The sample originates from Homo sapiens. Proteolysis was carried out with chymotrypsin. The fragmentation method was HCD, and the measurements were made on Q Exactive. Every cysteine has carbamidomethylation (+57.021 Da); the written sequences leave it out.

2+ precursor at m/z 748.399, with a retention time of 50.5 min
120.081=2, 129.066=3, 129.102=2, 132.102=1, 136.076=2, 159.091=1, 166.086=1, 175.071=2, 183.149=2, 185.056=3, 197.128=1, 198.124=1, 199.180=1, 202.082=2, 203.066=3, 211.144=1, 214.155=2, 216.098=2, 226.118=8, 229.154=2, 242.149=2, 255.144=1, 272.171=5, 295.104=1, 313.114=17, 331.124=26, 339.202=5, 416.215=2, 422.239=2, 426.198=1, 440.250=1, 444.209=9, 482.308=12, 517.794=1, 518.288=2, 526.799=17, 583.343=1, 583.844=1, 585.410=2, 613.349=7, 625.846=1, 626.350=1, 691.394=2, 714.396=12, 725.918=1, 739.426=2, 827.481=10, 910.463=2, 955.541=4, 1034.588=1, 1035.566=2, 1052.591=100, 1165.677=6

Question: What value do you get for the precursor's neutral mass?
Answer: 1494.783 Da, calculated as (m/z − 1.00728) × 2.

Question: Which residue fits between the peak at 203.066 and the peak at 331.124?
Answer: Gap 128.058: glutamine (Q), residue mass 128.059.

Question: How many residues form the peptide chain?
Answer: It has 13 residues.

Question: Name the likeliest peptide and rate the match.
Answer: DSQLPQLTMPLPR
Conf.: secure, 99%
Could also be: none found

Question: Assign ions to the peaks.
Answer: 272.171 (y2 +PR); 482.308 (y4 +PL); 613.349 (y5 +M); 714.396 (y6 +T); 827.481 (y7 +L); 955.541 (y8 +Q); 1052.591 (y9 +P); 526.799 (y9^2); 1165.677 (y10 +L); 583.343 (y10^2); 203.066 (b2 +DS); 331.124 (b3 +Q); 444.209 (b4 +L); 255.144 (y2-NH3); 1034.588 (y9-H2O); 1035.566 (y9-NH3); 517.794 (y9-H2O^2); 518.288 (y9-NH3^2); 185.056 (b2-H2O); 313.114 (b3-H2O); 426.198 (b4-H2O); 175.071 (a2); 416.215 (a4); 183.149 (internal LP-CO); 198.124 (internal PQ-CO); 211.144 (internal LP); 214.155 (internal QL-CO); 216.098 (internal SQ); 226.118 (internal PQ); 242.149 (internal QL); 339.202 (internal QLP); 440.250 (internal PQLT); 583.844 (y10^2+i)

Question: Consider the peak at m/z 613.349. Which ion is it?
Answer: At m/z 613.349: y5, corresponding to the last 5 residues (MPLPR), charge 1+.

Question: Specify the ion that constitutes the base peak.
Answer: The ion observed at m/z 1052.591 is y9. It represents the last 9 residues (PQLTMPLPR), charge 1+.

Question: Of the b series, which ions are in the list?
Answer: b2, b3 and b4.